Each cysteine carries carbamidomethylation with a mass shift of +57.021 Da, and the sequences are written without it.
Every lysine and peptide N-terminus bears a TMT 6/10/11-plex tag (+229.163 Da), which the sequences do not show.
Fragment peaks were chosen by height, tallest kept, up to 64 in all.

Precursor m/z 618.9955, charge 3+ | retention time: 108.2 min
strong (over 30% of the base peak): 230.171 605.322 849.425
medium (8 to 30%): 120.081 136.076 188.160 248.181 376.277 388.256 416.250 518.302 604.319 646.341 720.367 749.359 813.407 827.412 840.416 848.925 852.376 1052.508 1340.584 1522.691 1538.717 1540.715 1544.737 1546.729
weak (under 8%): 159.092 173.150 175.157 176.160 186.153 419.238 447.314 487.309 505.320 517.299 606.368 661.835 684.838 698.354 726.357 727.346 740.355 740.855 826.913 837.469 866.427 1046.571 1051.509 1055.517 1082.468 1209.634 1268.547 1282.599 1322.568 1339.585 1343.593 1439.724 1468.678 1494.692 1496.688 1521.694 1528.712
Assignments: -
Peptide call: not identified

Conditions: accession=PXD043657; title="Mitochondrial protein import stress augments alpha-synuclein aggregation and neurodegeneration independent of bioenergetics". The sample originates from Mus musculus. Digest: trypsin. The measurements were made on Orbitrap Fusion Lumos.